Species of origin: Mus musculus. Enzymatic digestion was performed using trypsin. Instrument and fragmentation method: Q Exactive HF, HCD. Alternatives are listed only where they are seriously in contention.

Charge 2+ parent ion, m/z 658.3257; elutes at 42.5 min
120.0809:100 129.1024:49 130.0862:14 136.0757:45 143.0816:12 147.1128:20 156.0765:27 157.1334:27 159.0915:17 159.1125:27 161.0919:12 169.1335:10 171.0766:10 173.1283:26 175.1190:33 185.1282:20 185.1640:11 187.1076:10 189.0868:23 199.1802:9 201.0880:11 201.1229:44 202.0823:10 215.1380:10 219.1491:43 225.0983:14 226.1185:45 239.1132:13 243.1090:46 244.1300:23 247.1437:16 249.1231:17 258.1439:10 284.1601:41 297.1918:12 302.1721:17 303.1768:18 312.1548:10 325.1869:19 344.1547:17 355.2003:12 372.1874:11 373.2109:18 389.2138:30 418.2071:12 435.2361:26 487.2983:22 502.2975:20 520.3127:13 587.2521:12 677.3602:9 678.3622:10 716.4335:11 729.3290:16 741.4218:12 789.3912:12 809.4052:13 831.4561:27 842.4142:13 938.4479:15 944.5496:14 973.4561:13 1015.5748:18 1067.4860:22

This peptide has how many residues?
A total of 13 residues.

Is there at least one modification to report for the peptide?
None to report.

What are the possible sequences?
AATVMLAAGWTHS - very high, 99%

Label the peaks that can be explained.
143.0816  b2+
159.0915  immonium W
225.0983  y2-H2O+
226.1185  b3-H2O+
243.1090  y2+
244.1300  b3+
325.1869  b4-H2O+
344.1547  y3+
587.2521  y5+
729.3290  y7+
842.4142  y8+
973.4561  y9+

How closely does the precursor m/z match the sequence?
The calculated m/z comes out at 658.3268, for an error of -1.7 ppm.

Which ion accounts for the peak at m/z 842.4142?
The m/z 842.4142 peak is y8+, meaning the last 8 residues (LAAGWTHS), charge 1+.

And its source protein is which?
Acyl-coenzyme A diphosphatase NUDT19 (Nudt19, P11930), residues 10 to 22.